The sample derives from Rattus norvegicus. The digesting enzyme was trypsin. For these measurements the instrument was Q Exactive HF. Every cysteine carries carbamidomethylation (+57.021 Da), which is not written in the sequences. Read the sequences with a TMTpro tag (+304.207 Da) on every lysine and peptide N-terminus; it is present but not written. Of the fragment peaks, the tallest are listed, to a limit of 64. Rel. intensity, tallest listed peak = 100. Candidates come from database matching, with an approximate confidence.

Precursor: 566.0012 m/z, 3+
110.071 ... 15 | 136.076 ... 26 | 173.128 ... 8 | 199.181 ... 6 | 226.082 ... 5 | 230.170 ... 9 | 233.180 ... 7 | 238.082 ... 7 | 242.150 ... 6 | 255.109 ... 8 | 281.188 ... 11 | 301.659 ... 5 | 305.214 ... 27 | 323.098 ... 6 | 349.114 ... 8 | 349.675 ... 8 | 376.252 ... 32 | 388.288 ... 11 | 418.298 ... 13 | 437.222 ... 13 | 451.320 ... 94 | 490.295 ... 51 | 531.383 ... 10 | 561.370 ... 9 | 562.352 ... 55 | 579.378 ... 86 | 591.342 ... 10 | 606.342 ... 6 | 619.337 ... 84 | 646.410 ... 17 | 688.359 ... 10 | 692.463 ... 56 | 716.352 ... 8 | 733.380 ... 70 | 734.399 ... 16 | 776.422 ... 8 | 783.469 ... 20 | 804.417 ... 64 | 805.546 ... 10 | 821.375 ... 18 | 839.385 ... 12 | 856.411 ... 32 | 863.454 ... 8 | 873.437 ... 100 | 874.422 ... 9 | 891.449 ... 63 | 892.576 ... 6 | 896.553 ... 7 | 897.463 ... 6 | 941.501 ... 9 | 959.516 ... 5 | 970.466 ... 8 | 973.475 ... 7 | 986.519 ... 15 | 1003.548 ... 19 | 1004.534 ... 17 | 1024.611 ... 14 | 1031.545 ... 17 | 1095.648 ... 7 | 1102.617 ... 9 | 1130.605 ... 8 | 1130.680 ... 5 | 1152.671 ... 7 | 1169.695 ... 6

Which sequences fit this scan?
{"ANENASLLQK": 0.99}

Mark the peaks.
451.320 → y1 +K
579.378 → y2 +Q
692.463 → y3 +L
805.546 → y4 +L
892.576 → y5 +S
376.252 → b1 +A
490.295 → b2 +N
619.337 → b3 +E
733.380 → b4 +N
804.417 → b5 +A
891.449 → b6 +S
1004.534 → b7 +L
561.370 → y2-H2O
562.352 → y2-NH3
716.352 → b4-NH3
873.437 → b6-H2O
874.422 → b6-NH3
986.519 → b7-H2O
591.342 → a3
776.422 → a5
863.454 → a6
242.150 → internal LQ
305.214 → whole tag